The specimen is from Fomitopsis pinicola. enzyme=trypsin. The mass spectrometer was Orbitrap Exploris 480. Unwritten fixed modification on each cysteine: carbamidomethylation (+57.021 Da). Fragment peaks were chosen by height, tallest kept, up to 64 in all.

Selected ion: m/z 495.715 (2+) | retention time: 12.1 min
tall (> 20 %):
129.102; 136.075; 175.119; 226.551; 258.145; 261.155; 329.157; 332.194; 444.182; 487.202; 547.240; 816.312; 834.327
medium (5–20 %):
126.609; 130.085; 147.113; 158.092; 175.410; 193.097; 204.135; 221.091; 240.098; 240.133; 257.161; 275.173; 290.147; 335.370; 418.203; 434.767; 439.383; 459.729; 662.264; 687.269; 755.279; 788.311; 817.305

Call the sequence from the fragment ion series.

Converting the precursor at m/z 495.715 (2+) to neutral mass gives 989.415 Da.

y series (read from the C-terminus; start 19.018, water plus a proton):
y1 175.119: +156.101 = R
y 418.203: +243.084 = possibly D + Q, or E + N, or G + W (order not shown)
y 547.240: +129.037 = E
y 662.264: +115.024 = D
y 834.327: +172.063 = possibly D + G (order not shown)
MH+ - last y ion: 156.10 = R

b ions in order from the N-terminus, measured from a proton (1.007):
b 329.157: +328.150 = a gap, left open
b 444.182: +115.025 = D
b 687.269: +243.087 = possibly D + Q, or E + N, or G + W (order not shown)
b 816.312: +129.043 = E
MH+ less water exceeds the last b ion by 156.10, corresponding to R

b 687.269 plus y 418.203 differs from the neutral mass plus two protons by 114.04 = a mass that would fit N, or G + G

These singly charged ions give only part of the sequence: R(172.063 Da)DE(114.04 Da)ER.

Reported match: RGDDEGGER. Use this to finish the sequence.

GD weighs 172.048, for the gap of 172.063.
GG weighs 114.043, for the gap of 114.04.
The peptide's calculated mass is 989.416 Da.

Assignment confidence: 99%
Ion assignments: 158.092: y1-17; 175.119: y1; 329.157: b3; 418.203: y4; 444.182: b4; 487.202: prec-17^2; 547.240: y5; 662.264: y6; 687.269: b7; 788.311: a8; 816.312: b8; 817.305: y8-17; 834.327: y8